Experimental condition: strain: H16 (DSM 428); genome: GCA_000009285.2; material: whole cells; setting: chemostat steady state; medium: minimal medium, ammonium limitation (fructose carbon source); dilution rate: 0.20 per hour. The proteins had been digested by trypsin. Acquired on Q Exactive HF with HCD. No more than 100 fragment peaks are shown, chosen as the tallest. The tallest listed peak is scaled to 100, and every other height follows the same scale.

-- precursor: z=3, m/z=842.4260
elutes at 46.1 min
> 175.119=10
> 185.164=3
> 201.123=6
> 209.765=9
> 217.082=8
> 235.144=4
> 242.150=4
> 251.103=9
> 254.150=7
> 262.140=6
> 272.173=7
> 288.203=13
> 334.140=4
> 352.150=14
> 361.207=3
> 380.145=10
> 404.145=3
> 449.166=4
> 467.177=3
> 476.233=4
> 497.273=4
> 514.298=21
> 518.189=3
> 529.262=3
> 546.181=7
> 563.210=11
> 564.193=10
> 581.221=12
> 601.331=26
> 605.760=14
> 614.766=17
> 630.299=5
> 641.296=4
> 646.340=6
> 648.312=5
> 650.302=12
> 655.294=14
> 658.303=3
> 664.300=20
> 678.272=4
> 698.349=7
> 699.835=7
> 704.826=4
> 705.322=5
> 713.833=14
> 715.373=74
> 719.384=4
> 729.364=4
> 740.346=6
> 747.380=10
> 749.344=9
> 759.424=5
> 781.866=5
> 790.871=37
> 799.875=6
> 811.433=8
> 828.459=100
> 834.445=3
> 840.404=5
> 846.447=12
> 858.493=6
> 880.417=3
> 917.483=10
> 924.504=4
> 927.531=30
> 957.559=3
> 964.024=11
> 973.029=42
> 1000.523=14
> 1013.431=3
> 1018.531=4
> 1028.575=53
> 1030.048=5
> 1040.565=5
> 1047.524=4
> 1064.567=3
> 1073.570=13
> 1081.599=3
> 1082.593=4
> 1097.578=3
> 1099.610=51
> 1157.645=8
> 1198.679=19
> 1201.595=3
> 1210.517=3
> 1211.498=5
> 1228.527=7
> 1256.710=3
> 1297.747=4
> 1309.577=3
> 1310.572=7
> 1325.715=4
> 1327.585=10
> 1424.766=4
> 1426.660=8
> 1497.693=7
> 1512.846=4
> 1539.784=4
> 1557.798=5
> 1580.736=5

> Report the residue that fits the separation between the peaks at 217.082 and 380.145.
The match is tyrosine (Y): gap 163.063, residue mass 163.063.

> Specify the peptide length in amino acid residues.
Length: 24 residues.

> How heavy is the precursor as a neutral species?
Multiplying (m/z − 1.00728) by 3 gives a neutral mass of 2524.256 Da.

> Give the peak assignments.
175.119 -> y1 +R, 288.203 -> y2 +L, 514.298 -> y4 +PE, 601.331 -> y5 +S, 715.373 -> y6 +N, 828.459 -> y7 +L, 927.531 -> y8 +V, 1028.575 -> y9 +T, 1099.610 -> y10 +A, 1198.679 -> y11 +V, 1297.747 -> y12 +V, 1512.846 -> y15 +GGT, 924.504 -> y18++ +PTH, 973.029 -> y19++ +P, 1030.048 -> y20++ +N, 1073.570 -> y21++ +S, 217.082 -> b2 +TN[+0.9840], 380.145 -> b3 +Y, 467.177 -> b4 +S, 581.221 -> b5 +N, 678.272 -> b6 +P, 1013.431 -> b9 +PTH, 1228.527 -> b12 +GGT, 614.766 -> b12++, 1327.585 -> b13 +V, 664.300 -> b13++, 1426.660 -> b14 +V, 713.833 -> b14++, 1497.693 -> b15 +A, 799.875 -> b16++ +T, 497.273 -> y4-NH3, 698.349 -> y6-NH3, 811.433 -> y7-NH3, 1081.599 -> y10-H2O, 1082.593 -> y10-NH3, 964.024 -> y19-H2O++, 1064.567 -> y21-H2O++, 449.166 -> b4-H2O, 563.210 -> b5-H2O, 564.193 -> b5-NH3, 1210.517 -> b12-H2O, 1211.498 -> b12-NH3, 605.760 -> b12-H2O++, 1309.577 -> b13-H2O, 1310.572 -> b13-NH3, 655.294 -> b13-H2O++, 704.826 -> b14-H2O++, 705.322 -> b14-NH3++, 740.346 -> b15-H2O++, 1580.736 -> b16-H2O, 790.871 -> b16-H2O++, 840.404 -> b17-H2O++, 352.150 -> a3, 201.123 -> TV internal, 251.103 -> YS internal

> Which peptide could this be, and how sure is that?
TN[+0.9840]YSNPPTHGGTVVATVLNSPELR
Est. probability: 98%
Next best: none in contention